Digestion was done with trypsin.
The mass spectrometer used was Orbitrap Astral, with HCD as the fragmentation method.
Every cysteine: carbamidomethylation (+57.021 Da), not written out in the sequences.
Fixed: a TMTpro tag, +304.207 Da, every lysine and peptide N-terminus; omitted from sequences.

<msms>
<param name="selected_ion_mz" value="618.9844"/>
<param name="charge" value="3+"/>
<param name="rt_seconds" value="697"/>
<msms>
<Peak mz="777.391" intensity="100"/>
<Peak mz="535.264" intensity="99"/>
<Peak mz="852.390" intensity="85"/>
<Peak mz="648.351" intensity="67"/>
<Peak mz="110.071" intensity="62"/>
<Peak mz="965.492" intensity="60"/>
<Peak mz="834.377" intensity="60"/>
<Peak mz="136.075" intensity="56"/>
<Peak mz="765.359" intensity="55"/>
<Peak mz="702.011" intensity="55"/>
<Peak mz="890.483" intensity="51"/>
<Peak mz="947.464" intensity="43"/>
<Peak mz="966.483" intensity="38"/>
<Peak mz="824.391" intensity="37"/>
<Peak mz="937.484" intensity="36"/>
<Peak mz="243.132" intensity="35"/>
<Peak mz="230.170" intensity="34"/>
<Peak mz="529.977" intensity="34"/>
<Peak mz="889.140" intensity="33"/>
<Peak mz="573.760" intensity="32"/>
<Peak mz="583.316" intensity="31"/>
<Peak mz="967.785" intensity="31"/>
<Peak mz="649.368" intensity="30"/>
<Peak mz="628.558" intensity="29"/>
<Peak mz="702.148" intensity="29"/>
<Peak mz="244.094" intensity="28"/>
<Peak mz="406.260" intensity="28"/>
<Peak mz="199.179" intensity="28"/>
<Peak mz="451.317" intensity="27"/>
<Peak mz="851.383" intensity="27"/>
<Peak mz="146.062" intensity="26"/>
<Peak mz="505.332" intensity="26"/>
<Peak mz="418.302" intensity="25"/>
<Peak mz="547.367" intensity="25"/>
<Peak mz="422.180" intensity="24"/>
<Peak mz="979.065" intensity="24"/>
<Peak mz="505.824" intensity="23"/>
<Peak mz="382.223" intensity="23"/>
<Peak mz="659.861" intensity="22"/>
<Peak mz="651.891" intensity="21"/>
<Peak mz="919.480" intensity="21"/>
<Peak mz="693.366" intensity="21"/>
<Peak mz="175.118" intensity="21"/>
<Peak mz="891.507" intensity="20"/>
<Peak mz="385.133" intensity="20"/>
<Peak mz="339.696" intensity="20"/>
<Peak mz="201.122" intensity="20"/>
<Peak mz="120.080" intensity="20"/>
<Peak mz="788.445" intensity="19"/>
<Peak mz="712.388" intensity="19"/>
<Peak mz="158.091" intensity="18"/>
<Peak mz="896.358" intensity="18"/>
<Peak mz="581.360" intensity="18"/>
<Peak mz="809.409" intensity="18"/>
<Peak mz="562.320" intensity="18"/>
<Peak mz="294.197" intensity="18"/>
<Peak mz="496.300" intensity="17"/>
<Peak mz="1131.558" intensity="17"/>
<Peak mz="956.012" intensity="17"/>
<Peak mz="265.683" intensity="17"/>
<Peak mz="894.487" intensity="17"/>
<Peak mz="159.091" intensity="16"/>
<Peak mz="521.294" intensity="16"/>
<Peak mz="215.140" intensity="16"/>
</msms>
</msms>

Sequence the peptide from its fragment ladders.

The precursor at m/z 618.9844, charge 3+, has a neutral mass of 1853.931 Da.

Reading from the C-terminal end, the y series starts at water plus a proton (19.018):
y1 175.118: +156.100 = R
y3 422.180: +247.062 = a gap consistent with C(+57.02) + S
y4 535.264: +113.084 = L/I
y5 648.351: +113.087 = L/I
y6 777.391: +129.040 = E
y7 890.483: +113.092 = L/I
Between the last y ion and the whole peptide (MH+): 964.46 = an unassigned stretch

Start at 1.007 (a proton) and follow the b series from the N-terminus:
b1 406.260: +405.253 = T with the terminal +304.21
b2 521.294: +115.034 = D
b4 765.359: +244.065 = a gap consistent with D + E
b5 852.390: +87.031 = S

Between the cleavages of b 852.390 and y 890.483, by the precursor mass: 113.07 = L/I

So far the sequence reads TD(244.065 Da)SLLELL(247.062 Da)R, with masses in place of the unread parts. Leu and Ile weigh the same, so both are written L.

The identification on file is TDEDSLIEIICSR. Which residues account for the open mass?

244.065 Da is ED, whose residues add up to 244.070.
247.062 Da is C[+57.0215]S, whose residues add up to 247.063.
Whole peptide: calculated 1853.937 Da, measured 1853.931.

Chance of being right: 0.99
Peak labels: 777.391 -> y6, 535.264 -> y4, 852.390 -> b5, 648.351 -> y5, 834.377 -> b5-H2O, 765.359 -> b4, 890.483 -> y7, 947.464 -> b6-H2O, 824.391 -> a5, 406.260 -> b1, 422.180 -> y3, 175.118 -> y1, 158.091 -> y1-NH3, 521.294 -> b2